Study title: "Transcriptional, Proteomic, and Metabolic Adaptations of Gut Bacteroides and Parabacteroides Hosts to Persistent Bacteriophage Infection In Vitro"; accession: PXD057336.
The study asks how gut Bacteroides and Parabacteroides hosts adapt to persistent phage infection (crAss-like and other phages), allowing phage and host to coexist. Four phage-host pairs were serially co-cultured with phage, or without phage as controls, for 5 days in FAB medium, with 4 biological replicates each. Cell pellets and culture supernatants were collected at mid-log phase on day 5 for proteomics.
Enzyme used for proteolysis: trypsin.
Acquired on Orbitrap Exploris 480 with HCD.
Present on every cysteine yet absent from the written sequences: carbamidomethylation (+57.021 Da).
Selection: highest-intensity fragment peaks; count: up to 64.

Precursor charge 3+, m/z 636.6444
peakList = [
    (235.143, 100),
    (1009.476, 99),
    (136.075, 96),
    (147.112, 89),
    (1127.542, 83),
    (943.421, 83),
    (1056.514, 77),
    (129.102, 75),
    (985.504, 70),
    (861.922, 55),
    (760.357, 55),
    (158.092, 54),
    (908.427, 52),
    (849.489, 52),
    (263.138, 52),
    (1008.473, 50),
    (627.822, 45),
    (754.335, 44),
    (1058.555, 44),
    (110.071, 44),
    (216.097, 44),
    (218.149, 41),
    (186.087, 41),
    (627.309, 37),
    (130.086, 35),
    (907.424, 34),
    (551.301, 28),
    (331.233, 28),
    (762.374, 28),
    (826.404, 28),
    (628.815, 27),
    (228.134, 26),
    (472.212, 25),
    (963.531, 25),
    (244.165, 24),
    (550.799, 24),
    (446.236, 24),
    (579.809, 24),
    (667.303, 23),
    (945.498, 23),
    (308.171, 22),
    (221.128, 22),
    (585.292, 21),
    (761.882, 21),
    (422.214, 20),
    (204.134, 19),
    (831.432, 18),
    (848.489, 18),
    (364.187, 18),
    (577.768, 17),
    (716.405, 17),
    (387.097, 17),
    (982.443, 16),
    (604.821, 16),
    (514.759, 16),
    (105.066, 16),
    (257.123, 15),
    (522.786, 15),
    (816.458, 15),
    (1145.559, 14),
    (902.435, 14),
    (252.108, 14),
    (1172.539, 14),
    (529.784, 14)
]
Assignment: NAAESIEHAPEGTIQQGR
Estimated confidence: 0.60
Not ruled out: none
Neutral mass: 1906.911 Da
Matched peaks: {"immonium H": 110.071, "a2": 158.092, "b2": 186.087, "b3": 257.123, "y14++": 761.882, "y15++": 826.404, "y16++": 861.922, "y9": 985.504}
Likely interfering peptide: VYTFGNGQAEGK [z=2] - y1 147.112, y2 204.134, b2 263.138, b3 364.187, y8 760.357, y9 907.424, y10 1008.473